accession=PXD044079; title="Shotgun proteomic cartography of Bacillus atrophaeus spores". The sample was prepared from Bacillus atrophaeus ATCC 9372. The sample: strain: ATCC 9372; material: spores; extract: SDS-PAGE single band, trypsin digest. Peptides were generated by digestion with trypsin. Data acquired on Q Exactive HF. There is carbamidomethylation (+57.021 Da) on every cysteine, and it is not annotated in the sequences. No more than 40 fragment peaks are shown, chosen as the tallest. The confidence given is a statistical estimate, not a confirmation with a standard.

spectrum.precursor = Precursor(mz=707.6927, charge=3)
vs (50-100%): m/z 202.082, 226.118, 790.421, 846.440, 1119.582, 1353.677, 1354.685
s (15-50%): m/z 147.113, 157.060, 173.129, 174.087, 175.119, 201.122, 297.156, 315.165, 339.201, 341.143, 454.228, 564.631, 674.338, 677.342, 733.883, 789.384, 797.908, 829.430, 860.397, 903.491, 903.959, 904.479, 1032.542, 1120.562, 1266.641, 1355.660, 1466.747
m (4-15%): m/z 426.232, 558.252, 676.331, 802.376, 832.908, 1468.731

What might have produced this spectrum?
NSIDPQISFSELPKENFR (confidence 99%)

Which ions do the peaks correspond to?
y1 +R: 175.119
y6: 790.421
y7 +L: 903.491
y8 +E: 1032.542
y9 +S: 1119.582
y10 +F: 1266.641
y11 +S: 1353.677
y11(2+): 677.342
y12 +I: 1466.747
y12(2+): 733.883
y13(2+) +Q: 797.908
y14(2+) +P: 846.440
y15(2+) +D: 903.959
b2 +NS: 202.082
b3 +I: 315.165
y5-NH3: 676.331
b3-H2O: 297.156
a2: 174.087
int SI-CO: 173.129
int SI: 201.122
int PQ: 226.118
int PQI: 339.201
int DPQ: 341.143
int PQIS: 426.232
int IDPQ: 454.228
y11+i: 1354.685